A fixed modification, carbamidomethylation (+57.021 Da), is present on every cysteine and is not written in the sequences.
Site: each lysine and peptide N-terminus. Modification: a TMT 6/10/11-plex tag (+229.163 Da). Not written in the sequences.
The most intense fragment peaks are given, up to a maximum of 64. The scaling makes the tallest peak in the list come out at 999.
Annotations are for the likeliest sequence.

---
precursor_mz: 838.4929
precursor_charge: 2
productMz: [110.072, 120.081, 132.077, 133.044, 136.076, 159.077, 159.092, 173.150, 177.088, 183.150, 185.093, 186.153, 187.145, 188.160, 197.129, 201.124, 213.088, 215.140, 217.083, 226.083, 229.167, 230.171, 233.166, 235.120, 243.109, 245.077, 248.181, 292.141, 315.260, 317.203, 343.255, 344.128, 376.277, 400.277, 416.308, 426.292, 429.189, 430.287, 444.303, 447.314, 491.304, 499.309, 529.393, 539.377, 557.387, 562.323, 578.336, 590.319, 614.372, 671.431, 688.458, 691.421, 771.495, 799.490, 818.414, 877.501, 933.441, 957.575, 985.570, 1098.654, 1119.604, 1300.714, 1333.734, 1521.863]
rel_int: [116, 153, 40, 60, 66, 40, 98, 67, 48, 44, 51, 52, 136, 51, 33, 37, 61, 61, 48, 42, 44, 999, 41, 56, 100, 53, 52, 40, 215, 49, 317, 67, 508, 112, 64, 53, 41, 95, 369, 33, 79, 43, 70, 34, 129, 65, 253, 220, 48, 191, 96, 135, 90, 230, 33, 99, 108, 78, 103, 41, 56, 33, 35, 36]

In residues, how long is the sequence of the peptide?
Residue count: 10.

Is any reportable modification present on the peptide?
Yes, as follows: deamidation on Q5.

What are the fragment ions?
376.277 -> y1, 691.421 -> y3, 1119.604 -> y7, 1333.734 -> y9, 343.255 -> b1, 557.387 -> b3, 799.490 -> b5, 985.570 -> b7, 1300.714 -> b9, 539.377 -> b3-H2O, 315.260 -> a1, 529.393 -> a3, 957.575 -> a7, 159.092 -> imm W, 230.171 -> intact tag

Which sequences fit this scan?
1. LLTIQ(+0.98)ADEWK	highly likely, 90%
2. LTLIQ(+0.98)ADEWK	less likely, 5%
These differ by one swap of neighbours.

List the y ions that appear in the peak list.
y1, y3, y7 and y9.

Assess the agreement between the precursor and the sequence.
That is an error of +6.8 ppm, since the calculated m/z is 838.4872.

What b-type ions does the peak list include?
b1, b3, b5, b7 and b9.